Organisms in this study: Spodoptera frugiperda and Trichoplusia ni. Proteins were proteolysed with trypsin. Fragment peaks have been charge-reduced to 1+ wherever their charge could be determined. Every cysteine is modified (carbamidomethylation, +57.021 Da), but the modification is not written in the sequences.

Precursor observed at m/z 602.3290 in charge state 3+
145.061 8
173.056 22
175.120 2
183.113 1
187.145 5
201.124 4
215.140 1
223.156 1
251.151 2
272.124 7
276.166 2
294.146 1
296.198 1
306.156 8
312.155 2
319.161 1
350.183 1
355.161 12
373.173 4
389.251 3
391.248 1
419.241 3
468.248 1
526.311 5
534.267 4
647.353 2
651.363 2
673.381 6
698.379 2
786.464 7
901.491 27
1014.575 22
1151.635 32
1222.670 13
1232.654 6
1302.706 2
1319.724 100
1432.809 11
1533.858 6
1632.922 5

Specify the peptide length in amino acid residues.
Peptide length = 15 residues.

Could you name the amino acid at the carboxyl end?
That is arginine (R).

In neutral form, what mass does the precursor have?
First m/z − 1.00728, then × 3: 1803.965 Da.

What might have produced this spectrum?
(+43.01)-EVTIPAHIDIFHLTR, 90%

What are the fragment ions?
145.061 a(1), 173.056 b(1), 175.120 y(1), 183.113 VT-H2O internal, 187.145 TI-CO internal, 201.124 VT internal, 215.140 TI internal, 223.156 HI-CO internal, 251.151 HI internal, 272.124 b(2), 276.166 y(2), 306.156 PAH internal, 355.161 b(3)-H2O, 373.173 b(3), 389.251 y(3), 419.241 IPAH internal, 468.248 b(4)-H2O, 526.311 y(4), 534.267 PAHID internal, 647.353 PAHIDI internal, 651.363 y(11)-H2O++, 673.381 y(5), 786.464 y(6), 901.491 y(7), 1014.575 y(8), 1151.635 y(9), 1222.670 y(10), 1302.706 y(11)-NH3, 1319.724 y(11), 1432.809 y(12), 1533.858 y(13), 1632.922 y(14)